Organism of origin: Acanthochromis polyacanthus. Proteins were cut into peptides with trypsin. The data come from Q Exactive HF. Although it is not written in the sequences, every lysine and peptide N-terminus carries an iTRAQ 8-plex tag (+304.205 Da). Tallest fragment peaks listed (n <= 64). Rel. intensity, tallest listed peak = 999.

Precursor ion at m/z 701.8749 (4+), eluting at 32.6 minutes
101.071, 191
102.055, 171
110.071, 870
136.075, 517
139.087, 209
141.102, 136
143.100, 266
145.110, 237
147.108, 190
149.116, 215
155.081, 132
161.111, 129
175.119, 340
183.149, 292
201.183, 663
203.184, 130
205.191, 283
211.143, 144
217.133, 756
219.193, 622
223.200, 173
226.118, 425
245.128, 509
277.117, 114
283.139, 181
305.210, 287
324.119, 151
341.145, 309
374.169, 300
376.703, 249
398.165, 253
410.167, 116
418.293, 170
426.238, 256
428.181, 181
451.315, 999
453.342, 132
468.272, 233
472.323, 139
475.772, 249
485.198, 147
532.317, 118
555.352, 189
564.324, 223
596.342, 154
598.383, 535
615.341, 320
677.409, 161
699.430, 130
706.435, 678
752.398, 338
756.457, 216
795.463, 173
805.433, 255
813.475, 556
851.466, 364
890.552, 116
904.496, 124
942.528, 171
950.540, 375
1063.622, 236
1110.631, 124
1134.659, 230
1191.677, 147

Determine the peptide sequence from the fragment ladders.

Precursor at m/z 701.8749 and 4+, hence neutral mass 2803.470 Da.

Reading from the C-terminal end, the y series starts at water plus a proton (19.018):
y1 451.315: +432.297 = K(+304.21)
y2 598.383: +147.068 = F
y3 699.430: +101.047 = T
y4 756.457: +57.027 = G
y5 813.475: +57.018 = G
y6 942.528: +129.053 = E
Final y -> MH+: 1861.95 = an unread stretch

b series, N-terminal residue first, counted from a proton (1.007):
b1 468.272: +467.265 = Y with the terminal +304.21
b2 615.341: +147.069 = F
b3 752.398: +137.057 = H
b4 851.466: +99.068 = V
b5 950.540: +99.074 = V
b6 1063.622: +113.082 = L/I
b7 1134.659: +71.037 = A
b8 1191.677: +57.018 = G

From b 1191.677, y 942.528 and the neutral mass: 671.28 = an unread stretch

Result: YFHVVLAG[671.28 Da]EGGTFK, incomplete where a mass is shown. Read L as L or I.

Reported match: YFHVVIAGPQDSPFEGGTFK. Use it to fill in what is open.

671.28: PQDSPF, 671.291 by calculation
Its calculated mass is 2803.479 Da, and the precursor gives 2803.470.

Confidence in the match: firm
Identified fragments: 101.07 -> imm. Q; 102.06 -> imm. E; 110.07 -> imm. H; 136.08 -> imm. Y; 155.08 -> internal GP; 217.13 -> internal PF-CO; 226.12 -> internal PQ; 245.13 -> internal PF; 277.12 -> internal FE; 283.14 -> internal GPQ; 305.21 -> cleaved tag; 341.15 -> internal PQD; 374.17 -> internal PFE; 376.70 -> b3^2; 398.17 -> internal GPQD; 426.24 -> b4^2; 451.32 -> y1; 468.27 -> b1; 475.77 -> b5^2; 532.32 -> b6^2; 596.34 -> b8^2; 598.38 -> y2; 615.34 -> b2; 699.43 -> y3; 752.40 -> b3; 756.46 -> y4; 795.46 -> y5-H2O; 813.48 -> y5; 851.47 -> b4; 942.53 -> y6; 950.54 -> b5; 1063.62 -> b6; 1134.66 -> b7; 1191.68 -> b8